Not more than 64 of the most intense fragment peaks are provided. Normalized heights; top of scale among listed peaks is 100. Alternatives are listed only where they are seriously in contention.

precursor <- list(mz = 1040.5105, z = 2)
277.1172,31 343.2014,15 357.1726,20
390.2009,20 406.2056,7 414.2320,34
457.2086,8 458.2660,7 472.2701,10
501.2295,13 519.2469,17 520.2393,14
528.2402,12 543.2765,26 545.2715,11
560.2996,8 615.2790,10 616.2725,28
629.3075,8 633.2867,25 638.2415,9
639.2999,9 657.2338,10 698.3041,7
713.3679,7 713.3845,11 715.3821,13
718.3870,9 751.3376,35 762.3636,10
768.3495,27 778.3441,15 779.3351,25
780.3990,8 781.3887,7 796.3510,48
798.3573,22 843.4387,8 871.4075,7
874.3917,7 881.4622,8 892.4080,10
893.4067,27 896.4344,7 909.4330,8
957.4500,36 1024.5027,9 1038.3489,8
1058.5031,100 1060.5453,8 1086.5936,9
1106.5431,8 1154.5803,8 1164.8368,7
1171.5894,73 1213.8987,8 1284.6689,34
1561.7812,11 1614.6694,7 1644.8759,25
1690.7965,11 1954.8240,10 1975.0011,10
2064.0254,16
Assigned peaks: y3 (343.2014), y4 (414.2320), y5 (543.2765), y7 (713.3845), y9 (957.4500), y10 (1058.5031), y11 (1171.5894), y12 (1284.6689), y14 (1561.7812), y14++ (781.3887), y15 (1690.7965), b2 (277.1172), b3 (390.2009), b4 (519.2469), b5 (633.2867), b6 (796.3510), b7 (909.4330), b4-H2O (501.2295), b5-H2O (615.2790), b6-H2O (778.3441), b6-NH3 (779.3351), b7-NH3 (892.4080), b9-NH3 (1106.5431), a6 (768.3495), internal LENY (520.2393)
Rank 1: EFLENYLLTDEGLEAVN[Ammonia-loss]K (0.75)
Neutral mass: 2079.006 Da

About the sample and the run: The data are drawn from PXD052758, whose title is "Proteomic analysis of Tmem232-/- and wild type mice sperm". The sample material stems from Mus musculus. Experimental condition: material: sperm from caudal epididymis; time: 8 weeks old; multiplexed genotypes: Tmem232 knockout and wild type. The peptides result from digestion with trypsin. MS instrument: timsTOF Pro. The software merged each recognised isotope cluster into one peak at charge 1.